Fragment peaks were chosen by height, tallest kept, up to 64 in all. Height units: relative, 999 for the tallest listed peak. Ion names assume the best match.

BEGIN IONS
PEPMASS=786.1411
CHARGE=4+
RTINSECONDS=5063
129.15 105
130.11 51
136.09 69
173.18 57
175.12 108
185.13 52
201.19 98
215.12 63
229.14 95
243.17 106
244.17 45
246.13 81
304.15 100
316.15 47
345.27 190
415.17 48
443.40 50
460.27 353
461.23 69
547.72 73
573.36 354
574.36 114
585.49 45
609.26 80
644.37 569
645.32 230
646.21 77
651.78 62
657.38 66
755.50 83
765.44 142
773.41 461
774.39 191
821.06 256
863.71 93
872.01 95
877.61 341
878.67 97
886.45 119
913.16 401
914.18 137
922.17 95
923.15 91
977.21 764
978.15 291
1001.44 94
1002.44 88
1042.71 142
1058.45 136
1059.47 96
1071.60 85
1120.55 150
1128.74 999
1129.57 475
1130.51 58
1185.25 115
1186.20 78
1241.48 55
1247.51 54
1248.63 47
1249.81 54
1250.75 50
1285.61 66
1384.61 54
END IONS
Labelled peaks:
175.12 → y1
246.13 → y2
345.27 → y3
173.18 → y3++
460.27 → y4
573.36 → y5
644.37 → y6
773.41 → y7
1001.44 → y9
1058.45 → y10
316.15 → b2
1247.51 → b10
1384.61 → b11
821.06 → b13++
877.61 → b14++
913.16 → b15++
609.26 → b15+++
977.21 → b16++
1042.71 → b17++
1128.74 → b19++
1185.25 → b20++
1249.81 → b21++
1285.61 → b22++
229.14 → y2-NH3
755.50 → y7-H2O
886.45 → y8 or b7-H2O
461.23 → y4 M+1
574.36 → y5 M+1
645.32 → y6 M+1
774.39 → y7 M+1
1059.47 → y10 M+1
1248.63 → b10 M+1
Interpretation: WEFIRDGETIHQQLAQMGDLEAIDVAR, firm
Elemental formula: C137H213N39O44S | Calculated mass: 3140.5349 Da | Precursor mass error: +0.1 ppm | Intensity explained: 68% | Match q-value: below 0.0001 | From protein: ADP-ribosylhydrolase ARH1 (Adprh, P54923) | Residues: 29-55 | Order taken from the database: W1-E2, F3-I10

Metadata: The digest was prepared with trypsin. The measurements used Orbitrap Fusion as the mass spectrometer and HCD for fragmentation. Low-resolution MS/MS; allow 0.5 m/z on fragment masses.